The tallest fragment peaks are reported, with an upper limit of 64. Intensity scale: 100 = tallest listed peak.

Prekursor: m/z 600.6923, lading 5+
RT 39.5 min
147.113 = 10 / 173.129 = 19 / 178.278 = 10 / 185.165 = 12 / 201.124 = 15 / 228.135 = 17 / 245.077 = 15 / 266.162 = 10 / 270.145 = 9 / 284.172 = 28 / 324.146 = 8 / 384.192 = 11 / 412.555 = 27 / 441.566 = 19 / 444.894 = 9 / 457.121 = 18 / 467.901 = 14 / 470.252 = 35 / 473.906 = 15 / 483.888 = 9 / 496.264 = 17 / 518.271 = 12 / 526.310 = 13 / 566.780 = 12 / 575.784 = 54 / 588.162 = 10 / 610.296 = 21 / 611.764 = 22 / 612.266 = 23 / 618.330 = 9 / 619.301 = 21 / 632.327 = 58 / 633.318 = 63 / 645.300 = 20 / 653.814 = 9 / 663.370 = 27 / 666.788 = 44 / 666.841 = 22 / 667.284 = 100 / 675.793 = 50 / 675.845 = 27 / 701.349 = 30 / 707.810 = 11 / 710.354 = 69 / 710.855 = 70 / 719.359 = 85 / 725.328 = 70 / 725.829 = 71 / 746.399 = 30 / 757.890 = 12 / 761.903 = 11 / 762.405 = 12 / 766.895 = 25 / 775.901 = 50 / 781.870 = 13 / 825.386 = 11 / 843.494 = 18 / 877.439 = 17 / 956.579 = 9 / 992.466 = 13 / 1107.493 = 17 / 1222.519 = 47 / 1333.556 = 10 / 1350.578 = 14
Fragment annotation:
147.113 y1+ +K
284.172 y2+ +H
470.252 y3+ +W
633.318 y4+ +Y
746.399 y5+ +L
877.439 y6+ +M
992.466 y7+ +D
1107.493 y8+ +D
1222.519 y9+ +D
611.764 y9++
1350.578 y10+ +Q
675.793 y10++
725.328 y11++ +V
483.888 y11+++
781.870 y12++ +L
825.386 y13++ +S
526.310 b4+
663.370 b5+ +H
518.271 b8++ +KDE
575.784 b9++ +D
384.192 b9+++
632.327 b10++ +L
675.845 b11++ +S
719.359 b12++ +S
775.901 b13++ +L
266.162 y2-H2O+
1333.556 y10-NH3+
666.788 y10-H2O++
667.284 y10-NH3++
566.780 b9-H2O++
666.841 b11-H2O++
710.354 b12-H2O++
766.895 b13-H2O++
173.129 int. LS-CO
201.124 int. LS
228.135 int. VQ
245.077 int. DE
324.146 int. WH
612.266 y9++ isotope
710.855 b12-H2O++ isotope
725.829 y11++ isotope
Ranking: {"RLQQHKDEDLSSLVQDDDMLYWHK": "near certain, 99%"}
Modifications: none
Monoisotopic mass: 2998.4243 Da
Precursor error: +0.3 ppm
Intensity explained: 79%
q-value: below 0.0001
Protein match: MLX-interacting protein (MLXIP, Q9HAP2)
Position in protein: 232-255
Species: Homo sapiens
Neutral mass: 2998.425 Da
Order not shown by the fragments: R1-Q4, K6-E8

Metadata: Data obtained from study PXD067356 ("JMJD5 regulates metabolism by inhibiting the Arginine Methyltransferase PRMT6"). The study covers Homo sapiens and Mus musculus. Cleavage enzyme: trypsin. The spectra come from Orbitrap Fusion Lumos, and fragmentation was by HCD.